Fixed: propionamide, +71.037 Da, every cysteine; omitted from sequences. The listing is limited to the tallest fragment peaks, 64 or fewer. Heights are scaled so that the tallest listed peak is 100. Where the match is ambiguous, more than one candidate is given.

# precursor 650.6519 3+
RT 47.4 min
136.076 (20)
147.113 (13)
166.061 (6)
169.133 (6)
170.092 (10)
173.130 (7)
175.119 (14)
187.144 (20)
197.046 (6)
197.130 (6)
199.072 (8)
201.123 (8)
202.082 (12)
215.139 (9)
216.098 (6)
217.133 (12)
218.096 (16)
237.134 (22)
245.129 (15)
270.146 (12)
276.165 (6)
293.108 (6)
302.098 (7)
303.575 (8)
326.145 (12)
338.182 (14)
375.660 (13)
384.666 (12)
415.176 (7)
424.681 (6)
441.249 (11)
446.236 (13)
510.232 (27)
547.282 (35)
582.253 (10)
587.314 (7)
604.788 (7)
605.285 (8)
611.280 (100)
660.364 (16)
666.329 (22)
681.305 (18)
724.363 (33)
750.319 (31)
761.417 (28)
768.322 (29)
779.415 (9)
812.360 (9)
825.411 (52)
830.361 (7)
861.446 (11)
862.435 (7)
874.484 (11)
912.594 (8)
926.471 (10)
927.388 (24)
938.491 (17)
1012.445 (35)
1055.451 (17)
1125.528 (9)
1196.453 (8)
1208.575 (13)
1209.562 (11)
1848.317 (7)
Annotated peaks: 175.119 -> y1 +R; 276.165 -> y2 +T; 510.232 -> y4 +SM[+15.9949]; 611.280 -> y5 +T; 724.363 -> y6 +I; 825.411 -> y7 +T; 938.491 -> y8 +L; 237.134 -> b2 +VH; 768.322 -> b7; 384.666 -> b7 2+; 1012.445 -> b9 +PF; 1125.528 -> b10 +L; 446.236 -> y4-CH4SO; 547.282 -> y5-CH4SO; 660.364 -> y6-CH4SO; 761.417 -> y7-CH4SO; 750.319 -> b7-H2O; 375.660 -> b7-H2O 2+; 424.681 -> b8-NH3 2+; 1208.575 -> b11-H2O; 604.788 -> b11-H2O 2+; 187.144 -> int. LT-CO; 197.130 -> int. LT-H2O; 202.082 -> int. NS; 215.139 -> int. LT; 217.133 -> int. PF-CO; 245.129 -> int. PF; 605.285 -> b11-H2O 2+ isotope
Sequence: VHSENNSPFLTITSM[+15.9949]TR
Chance of being right: 99%
Precursor error: +1.3 ppm | From protein: Dolichyl-diphosphooligosaccharide--protein glycosyltransferase subunit 1 (RPN1, A0AAA9TFB6) | Protein positions: 311-327 | Taxon: Bos taurus | Measured neutral mass: 1948.934 Da

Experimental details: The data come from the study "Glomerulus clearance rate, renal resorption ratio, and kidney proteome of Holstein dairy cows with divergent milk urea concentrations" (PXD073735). Organism(s): Bos taurus. Recorded for this sample: strain: German Holstein; material: kidney cortex and medulla; medium: total mixed ration, 15% crude protein. Peptides were generated by digestion with trypsin. Measured on Q Exactive HF.